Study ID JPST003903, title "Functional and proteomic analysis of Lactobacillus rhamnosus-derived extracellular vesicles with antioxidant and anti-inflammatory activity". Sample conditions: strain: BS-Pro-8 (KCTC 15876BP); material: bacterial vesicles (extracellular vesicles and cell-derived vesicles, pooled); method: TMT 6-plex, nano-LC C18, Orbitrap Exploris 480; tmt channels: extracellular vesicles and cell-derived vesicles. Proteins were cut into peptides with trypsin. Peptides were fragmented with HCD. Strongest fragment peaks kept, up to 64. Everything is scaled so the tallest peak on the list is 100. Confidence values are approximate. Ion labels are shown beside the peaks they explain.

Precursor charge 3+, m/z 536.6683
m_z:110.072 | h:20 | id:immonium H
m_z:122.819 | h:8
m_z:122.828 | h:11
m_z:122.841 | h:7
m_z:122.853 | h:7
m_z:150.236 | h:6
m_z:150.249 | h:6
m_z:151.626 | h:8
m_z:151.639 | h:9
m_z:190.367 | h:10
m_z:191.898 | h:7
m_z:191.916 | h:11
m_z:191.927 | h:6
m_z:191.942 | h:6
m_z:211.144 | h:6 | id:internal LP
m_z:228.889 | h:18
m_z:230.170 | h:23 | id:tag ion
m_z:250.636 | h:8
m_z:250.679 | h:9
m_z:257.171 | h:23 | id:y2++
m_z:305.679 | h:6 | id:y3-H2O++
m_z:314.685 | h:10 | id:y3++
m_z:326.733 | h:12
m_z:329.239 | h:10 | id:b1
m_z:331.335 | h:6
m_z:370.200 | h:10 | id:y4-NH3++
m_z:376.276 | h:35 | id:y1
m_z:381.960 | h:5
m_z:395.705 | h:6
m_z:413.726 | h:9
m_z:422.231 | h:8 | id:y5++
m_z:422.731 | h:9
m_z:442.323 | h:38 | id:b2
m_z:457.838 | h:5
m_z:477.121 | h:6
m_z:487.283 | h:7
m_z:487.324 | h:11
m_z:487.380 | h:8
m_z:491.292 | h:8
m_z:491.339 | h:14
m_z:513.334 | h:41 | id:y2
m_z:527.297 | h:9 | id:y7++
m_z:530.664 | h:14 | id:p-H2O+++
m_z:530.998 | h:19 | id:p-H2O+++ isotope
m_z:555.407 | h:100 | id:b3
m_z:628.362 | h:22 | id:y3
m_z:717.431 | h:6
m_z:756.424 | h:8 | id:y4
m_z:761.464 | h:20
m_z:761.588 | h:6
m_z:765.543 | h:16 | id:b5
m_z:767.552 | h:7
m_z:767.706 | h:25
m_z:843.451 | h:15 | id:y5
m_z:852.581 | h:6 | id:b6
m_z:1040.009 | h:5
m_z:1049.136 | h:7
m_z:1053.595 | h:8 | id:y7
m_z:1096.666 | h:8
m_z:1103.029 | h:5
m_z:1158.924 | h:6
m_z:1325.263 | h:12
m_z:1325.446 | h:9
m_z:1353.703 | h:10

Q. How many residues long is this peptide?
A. Number of residues: 10.

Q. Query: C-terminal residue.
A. Lysine, i.e. K.

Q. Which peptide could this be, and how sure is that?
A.
* [+229.1629]-VILPLSQDHK[+229.1629] | 99%

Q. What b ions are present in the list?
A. b1, b2, b3, b5 and b6.

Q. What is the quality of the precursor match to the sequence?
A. The mass error is +1.1 ppm, as the calculated m/z is 536.6677.

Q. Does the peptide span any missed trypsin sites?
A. No, none.